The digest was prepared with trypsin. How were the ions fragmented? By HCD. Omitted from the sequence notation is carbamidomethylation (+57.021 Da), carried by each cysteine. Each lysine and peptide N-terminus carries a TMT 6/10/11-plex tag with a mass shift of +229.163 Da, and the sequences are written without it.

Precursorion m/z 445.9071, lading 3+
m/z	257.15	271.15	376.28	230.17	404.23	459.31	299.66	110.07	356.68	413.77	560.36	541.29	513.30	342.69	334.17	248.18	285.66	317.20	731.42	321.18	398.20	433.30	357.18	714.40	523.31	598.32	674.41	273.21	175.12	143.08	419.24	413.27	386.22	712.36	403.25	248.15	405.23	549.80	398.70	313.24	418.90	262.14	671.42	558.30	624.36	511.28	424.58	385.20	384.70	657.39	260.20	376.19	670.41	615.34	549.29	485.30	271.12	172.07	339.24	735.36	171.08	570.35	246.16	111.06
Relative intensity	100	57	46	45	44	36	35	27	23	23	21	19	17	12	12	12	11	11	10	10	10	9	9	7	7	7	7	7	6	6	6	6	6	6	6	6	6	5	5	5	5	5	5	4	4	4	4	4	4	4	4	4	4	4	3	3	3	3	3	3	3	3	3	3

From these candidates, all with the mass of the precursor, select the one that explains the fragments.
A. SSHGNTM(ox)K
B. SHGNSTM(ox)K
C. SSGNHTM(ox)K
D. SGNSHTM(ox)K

A, sequence SSHGNTM(ox)K. A count of matched b and y ions gives 11 for A, 7 for B, 7 for C and 6 for D.

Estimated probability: 99%
Peak identities:
| m/z | ion |
|---|---|
| 110.07 | imm. H |
| 172.07 | int. GN |
| 230.17 | tag ion |
| 262.14 | b3-H2O^2+ |
| 271.15 | b3^2+ |
| 299.66 | b4^2+ |
| 317.20 | b1 |
| 356.68 | b5^2+ |
| 376.28 | y1 |
| 386.22 | b2-H2O |
| 398.20 | b6-H2O^2+ |
| 398.70 | b6-NH3^2+ |
| 404.23 | b2 |
| 459.31 | y2-CH4SO |
| 513.30 | a3 |
| 523.31 | y2 |
| 541.29 | b3 |
| 560.36 | y3-CH4SO |
| 598.32 | b4 |
| 624.36 | y3 |
| 674.41 | y4-CH4SO |
| 712.36 | b5 |
| 731.42 | y5-CH4SO |